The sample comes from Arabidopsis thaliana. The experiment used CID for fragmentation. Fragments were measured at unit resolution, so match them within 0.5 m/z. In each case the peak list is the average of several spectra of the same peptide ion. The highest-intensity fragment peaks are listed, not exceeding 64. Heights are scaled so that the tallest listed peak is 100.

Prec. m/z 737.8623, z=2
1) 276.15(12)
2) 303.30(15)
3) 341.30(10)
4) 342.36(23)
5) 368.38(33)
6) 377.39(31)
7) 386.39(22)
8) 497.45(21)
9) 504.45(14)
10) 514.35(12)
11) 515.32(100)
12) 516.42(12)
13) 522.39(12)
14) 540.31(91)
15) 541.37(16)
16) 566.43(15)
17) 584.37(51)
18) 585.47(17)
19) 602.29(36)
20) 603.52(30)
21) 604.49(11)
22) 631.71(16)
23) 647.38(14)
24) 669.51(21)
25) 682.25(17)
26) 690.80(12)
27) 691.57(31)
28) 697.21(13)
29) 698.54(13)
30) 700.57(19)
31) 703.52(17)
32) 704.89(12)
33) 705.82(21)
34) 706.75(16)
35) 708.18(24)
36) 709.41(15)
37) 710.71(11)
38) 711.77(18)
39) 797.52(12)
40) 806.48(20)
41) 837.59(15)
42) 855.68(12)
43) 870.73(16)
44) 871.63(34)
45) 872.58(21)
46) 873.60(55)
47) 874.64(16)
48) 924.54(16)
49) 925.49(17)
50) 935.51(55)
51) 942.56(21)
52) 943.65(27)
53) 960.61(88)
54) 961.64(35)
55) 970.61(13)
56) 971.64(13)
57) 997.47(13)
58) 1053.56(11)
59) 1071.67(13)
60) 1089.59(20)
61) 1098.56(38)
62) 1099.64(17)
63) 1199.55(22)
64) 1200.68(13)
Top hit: (+28.03)-QTKESFGEYTTR
Probability correct: 99%
PTMs: dimethylation on the N-terminus | Formula: C64H99N17O23 | Calculated monoisotopic mass: 1473.7100 Da | Explained intensity: 56% | Order not fixed by the main ion series: Q1-K3, F6-G7, T11-R12
Labelled peaks:
276.15  y2
368.38  b3-H2O
377.39  y3
386.39  b3
497.45  b4-H2O
515.32  b4
516.42  b4 M+1
522.39  y4-H2O
540.31  y4
541.37  y4 M+1
584.37  b5-H2O
602.29  b5
669.51  y5
806.48  b7
873.60  y7
874.64  y7 M+1
935.51  b8
960.61  y8
961.64  y8 M+1
1089.59  y9
1098.56  b9
1099.64  b9 M+1
1199.55  b10
1200.68  b10 M+1